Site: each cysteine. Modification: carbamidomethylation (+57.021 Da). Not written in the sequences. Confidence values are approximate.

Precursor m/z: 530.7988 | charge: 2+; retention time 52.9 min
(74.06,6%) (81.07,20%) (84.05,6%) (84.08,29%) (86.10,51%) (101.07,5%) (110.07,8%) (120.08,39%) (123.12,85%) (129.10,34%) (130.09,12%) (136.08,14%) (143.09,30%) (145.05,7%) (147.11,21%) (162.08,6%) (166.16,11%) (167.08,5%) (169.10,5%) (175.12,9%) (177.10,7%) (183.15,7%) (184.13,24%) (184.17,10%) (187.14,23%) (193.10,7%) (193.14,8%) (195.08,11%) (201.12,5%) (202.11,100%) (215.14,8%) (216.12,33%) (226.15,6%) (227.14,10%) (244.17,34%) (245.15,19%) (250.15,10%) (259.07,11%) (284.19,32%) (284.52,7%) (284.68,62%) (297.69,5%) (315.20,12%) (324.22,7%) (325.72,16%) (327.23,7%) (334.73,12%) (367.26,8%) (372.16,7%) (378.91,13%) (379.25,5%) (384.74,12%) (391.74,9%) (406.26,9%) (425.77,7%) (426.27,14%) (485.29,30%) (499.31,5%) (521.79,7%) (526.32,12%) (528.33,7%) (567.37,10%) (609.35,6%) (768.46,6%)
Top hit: QM[+15.9949]IMILAPK
ID confidence: 80%
Not ruled out: QMIM[+15.9949]ILAPK (prob. 10%)
Positional isomers that this scan does not fully resolve.
Measured neutral mass: 1059.583 Da
Ion assignments, assuming the first: y(1) 147.11, y(2) 244.17, y(3) 315.20, y(1)-H2O 129.10, y(1)-NH3 130.09, y(2)-H2O 226.15, y(2)-NH3 227.14, y(7)-NH3 768.46, y(7)-NH3^2+ 384.74, b(2)-NH3 259.07, b(3)-NH3 372.16, a(1) 101.07, parent-H2O^2+ 521.79, imm. Q-NH3 84.05, imm. K-NH3 84.08, imm. L/I 86.10

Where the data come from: Proteolysis: trypsin. How were the spectra acquired? On Q Exactive HF-X, using HCD.